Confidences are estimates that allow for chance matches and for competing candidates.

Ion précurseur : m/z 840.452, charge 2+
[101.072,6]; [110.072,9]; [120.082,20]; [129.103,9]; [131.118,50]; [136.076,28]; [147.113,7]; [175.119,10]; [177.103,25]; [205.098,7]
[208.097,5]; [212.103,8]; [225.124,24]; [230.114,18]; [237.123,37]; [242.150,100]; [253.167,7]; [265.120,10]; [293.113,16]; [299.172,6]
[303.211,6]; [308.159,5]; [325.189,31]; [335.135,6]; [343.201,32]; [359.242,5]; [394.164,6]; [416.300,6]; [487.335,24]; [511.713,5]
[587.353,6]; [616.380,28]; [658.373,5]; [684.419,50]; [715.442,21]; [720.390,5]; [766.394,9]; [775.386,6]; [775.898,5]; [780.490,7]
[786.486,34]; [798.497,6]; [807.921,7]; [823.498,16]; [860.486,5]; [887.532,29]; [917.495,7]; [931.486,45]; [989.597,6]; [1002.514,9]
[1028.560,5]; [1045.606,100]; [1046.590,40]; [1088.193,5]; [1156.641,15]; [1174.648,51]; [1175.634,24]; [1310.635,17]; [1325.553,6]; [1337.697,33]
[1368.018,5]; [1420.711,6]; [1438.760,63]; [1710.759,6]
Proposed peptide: IQTYEGTTAVEALRK (firm)
Mods: none
Matched intensity: 61%
Bond coverage: 12 of 14
Protein: DNA-directed RNA polymerases I and III subunit RPAC2 (NCU00419, Q7RYP4)
Position in protein: 110-124
Precursor neutral mass: 1678.889 Da
Ions assigned:
147.11 → y1 +K
303.21 → y2 +R
416.30 → y3 +L
487.34 → y4 +A
616.38 → y5 +E
715.44 → y6 +V
786.49 → y7 +A
887.53 → y8 +T
1045.61 → y10 +GT
1174.65 → y11 +E
1337.70 → y12 +Y
1438.76 → y13 +T
242.15 → b2 +IQ
343.20 → b3 +T
129.10 → y1-H2O
1156.64 → y11-H2O
225.12 → b2-NH3
325.19 → b3-H2O
212.10 → internal-QT-H2O
230.11 → internal-QT
237.12 → internal-TY-CO
265.12 → internal-TY
293.11 → internal-YE
394.16 → internal-TYE
101.07 → imm. Q
136.08 → imm. Y

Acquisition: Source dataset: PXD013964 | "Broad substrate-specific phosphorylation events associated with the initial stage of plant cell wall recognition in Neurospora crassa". The sample under study is from Neurospora crassa. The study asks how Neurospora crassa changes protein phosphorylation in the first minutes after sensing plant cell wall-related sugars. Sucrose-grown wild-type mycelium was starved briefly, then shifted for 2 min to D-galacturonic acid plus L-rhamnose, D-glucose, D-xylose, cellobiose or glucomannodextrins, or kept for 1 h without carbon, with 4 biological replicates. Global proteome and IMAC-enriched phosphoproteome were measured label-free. The sample: strain: FGSC 2489; genotype: wild type; medium: Vogel's salts, pre-grown on 2% sucrose; treatment: cellobiose; dose: 0.5%; time: 2 minute. Peptides were produced with trypsin as the protease. Instrument for these spectra: Q Exactive.